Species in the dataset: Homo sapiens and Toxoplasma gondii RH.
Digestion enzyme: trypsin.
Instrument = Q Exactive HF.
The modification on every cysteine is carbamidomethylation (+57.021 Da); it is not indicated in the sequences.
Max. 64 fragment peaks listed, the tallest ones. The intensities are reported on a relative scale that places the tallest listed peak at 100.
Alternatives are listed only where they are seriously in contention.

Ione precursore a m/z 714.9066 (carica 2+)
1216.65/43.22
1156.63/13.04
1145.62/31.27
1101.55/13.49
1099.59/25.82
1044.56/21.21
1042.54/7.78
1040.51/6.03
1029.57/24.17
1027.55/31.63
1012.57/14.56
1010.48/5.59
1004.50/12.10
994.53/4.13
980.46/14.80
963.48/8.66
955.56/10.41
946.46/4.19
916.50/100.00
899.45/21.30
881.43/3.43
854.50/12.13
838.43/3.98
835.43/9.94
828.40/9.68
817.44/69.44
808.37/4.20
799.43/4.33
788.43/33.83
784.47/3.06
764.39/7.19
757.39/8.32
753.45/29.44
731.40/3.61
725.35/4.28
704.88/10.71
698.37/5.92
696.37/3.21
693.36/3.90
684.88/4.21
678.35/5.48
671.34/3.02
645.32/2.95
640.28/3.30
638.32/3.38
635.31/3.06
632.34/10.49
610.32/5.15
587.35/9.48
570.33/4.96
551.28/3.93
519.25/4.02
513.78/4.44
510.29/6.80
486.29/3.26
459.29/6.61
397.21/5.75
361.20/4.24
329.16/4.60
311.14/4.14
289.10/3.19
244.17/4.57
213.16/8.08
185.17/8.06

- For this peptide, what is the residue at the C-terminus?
  Lysine, i.e. K.

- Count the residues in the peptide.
  The peptide is 13 residues long.

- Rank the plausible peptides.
  VLATQVTEQAQLK [99%]

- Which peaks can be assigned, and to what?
  185.17	a2
213.16	b2
459.29	y4
513.78	y9-H2O²⁺
570.33	y5-NH3
587.35	y5
799.43	y7-H2O
817.44	y7
1027.55	y9-NH3
1044.56	y9
1145.62	y10
1216.65	y11
Apparently also in the isolation window: EAESGTTPAVELPK [z=2] - y2 244.17, y4 486.29, y7 753.45, y8 854.50, y10 1012.57